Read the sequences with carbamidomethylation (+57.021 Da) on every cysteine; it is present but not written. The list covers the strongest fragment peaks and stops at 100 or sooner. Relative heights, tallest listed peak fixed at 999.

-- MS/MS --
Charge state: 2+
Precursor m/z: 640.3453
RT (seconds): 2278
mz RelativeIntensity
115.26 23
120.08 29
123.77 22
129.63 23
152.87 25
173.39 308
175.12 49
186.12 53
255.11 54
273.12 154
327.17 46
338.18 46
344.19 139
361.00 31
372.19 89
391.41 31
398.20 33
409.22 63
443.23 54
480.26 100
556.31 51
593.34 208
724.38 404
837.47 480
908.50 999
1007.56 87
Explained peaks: 175.12: y1; 255.11: b3-H2O; 273.12: b3; 338.18: y2; 344.19: a4; 372.19: b4; 409.22: y3; 443.23: b5; 480.26: y4; 556.31: b6; 593.34: y5; 724.38: y6; 837.47: y7; 908.50: y8; 1007.56: y9
Sequence: ASNVALMIAAYR
ID confidence: 0.99
PTMs: none
Calculated mass: 1278.6754 Da
Precursor mass error: +0.5 ppm
Share of listed intensity explained: 83%
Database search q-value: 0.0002
Source protein: 4-hydroxy-3-methylbut-2-en-1-yl diphosphate synthase (flavodoxin) (ispG, A0A0D8FYI6)
Protein positions: 184-195
Residues whose order the peaks leave open: A1-N3

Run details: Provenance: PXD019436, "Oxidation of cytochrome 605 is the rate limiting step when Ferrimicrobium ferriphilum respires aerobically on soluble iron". Sampled organism(s): Ferrimicrobium acidiphilum DSM 19497. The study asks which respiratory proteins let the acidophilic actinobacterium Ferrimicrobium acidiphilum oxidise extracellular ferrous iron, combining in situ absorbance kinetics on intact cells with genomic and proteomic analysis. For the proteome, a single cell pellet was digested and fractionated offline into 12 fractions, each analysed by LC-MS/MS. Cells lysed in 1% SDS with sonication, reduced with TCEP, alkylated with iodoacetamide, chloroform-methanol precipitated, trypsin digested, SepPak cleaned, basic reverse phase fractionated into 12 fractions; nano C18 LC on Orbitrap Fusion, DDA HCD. The sample: run type: fraction series; strain: DSM 19497; material: cells; fraction: basic reverse phase fraction 03. For digestion, trypsin was used. Data were collected with HCD fragmentation on Orbitrap Fusion.